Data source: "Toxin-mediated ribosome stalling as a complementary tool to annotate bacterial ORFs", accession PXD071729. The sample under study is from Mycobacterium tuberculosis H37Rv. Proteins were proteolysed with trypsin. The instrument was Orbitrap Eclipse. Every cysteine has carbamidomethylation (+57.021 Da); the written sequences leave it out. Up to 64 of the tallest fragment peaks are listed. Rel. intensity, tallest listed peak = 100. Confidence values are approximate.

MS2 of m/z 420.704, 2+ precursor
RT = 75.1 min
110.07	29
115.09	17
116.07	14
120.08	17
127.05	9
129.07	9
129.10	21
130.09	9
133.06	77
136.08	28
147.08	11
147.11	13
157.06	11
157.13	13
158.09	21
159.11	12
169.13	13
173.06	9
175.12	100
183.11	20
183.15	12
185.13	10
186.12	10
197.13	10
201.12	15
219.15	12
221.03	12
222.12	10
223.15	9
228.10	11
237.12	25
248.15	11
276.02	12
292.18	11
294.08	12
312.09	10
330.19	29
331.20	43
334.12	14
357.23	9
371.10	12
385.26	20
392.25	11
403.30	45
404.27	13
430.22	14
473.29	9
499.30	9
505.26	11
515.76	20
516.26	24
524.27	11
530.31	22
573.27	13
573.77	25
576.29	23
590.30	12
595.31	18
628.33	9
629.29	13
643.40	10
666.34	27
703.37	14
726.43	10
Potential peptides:
* SSAAYWR (95%)
Formula: C38H53N11O11 | Monoisotopic mass: 839.3926 Da | Share of listed intensity explained: 21% | Protein: Threonine--tRNA ligase (thrS, P9WFT5) | Location: 227-233 | Residues the ladder does not order: Y5-W6
Explained peaks:
136.08,immonium Y
147.08,a2
157.06,b2-18
158.09,y1-17
175.12,y1
228.10,b3-18
524.27,y3
595.31,y4
666.34,y5